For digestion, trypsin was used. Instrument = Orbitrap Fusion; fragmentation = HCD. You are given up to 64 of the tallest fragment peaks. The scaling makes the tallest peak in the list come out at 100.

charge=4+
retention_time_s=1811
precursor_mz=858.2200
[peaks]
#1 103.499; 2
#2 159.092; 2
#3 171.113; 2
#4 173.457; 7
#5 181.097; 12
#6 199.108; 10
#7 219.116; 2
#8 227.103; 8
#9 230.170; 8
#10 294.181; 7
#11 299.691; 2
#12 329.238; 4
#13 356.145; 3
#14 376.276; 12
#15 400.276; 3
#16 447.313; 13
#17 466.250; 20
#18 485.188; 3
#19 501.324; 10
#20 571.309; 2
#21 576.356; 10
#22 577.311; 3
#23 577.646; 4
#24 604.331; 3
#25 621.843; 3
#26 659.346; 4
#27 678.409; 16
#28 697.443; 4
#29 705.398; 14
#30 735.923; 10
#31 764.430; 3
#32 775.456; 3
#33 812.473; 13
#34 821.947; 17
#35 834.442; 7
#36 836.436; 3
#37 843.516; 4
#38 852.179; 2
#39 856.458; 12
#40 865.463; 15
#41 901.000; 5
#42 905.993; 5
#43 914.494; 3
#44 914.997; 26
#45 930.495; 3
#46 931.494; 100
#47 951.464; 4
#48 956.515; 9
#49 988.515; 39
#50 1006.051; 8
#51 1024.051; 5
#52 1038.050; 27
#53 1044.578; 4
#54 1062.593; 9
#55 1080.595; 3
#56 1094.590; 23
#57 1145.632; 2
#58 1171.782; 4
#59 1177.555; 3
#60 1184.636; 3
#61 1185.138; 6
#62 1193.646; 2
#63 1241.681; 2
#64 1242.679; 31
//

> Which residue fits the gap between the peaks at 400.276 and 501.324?
Peak-to-peak difference 101.048; matches threonine (T), residue mass 101.048.

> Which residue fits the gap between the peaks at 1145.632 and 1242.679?
Spacing 97.047 -> proline (P), residue mass 97.053.

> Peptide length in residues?
25 residues.

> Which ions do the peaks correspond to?
159.092: W immonium, 171.113: int TP-CO, 181.097: int TP-H2O, 199.108: int TP, 227.103: int PE, 230.170: whole tag, 329.238: b1, 356.145: int PEE, 376.276: y1, 400.276: b2, 447.313: y2, 466.250: y6++, 485.188: int PEEE, 501.324: b3, 576.356: y3, 621.843: y9++, 678.409: b8++, 697.443: b5, 705.398: y4, 735.923: b9++, 764.430: b10++, 812.473: b6, 821.947: b11++, 834.442: y5, 856.458: b12-H2O++, 865.463: b12++, 905.993: b13-H2O++, 914.997: b13++, 931.494: y6, 988.515: b14++, 1038.050: b15++, 1044.578: y7, 1094.590: b16++, 1145.632: y8, 1184.636: b18-H2O++, 1185.138: b18-NH3++, 1193.646: b18++, 1241.681: b19-NH3++, 1242.679: y9

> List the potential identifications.
[TMT6plex]-VATPVDWK[TMT6plex]DGDSVM[Oxidation]VLPTIPEEEAK[TMT6plex], probability 0.99

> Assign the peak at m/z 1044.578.
That's y7 at m/z 1044.578, in other words the last 7 residues (IPEEEAK), charge 1+.

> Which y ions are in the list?
y1, y2, y3, y4, y5, y6, y7, y8 and y9.

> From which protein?
Peroxiredoxin-6 (PRDX6, P30041), residues 175 to 199.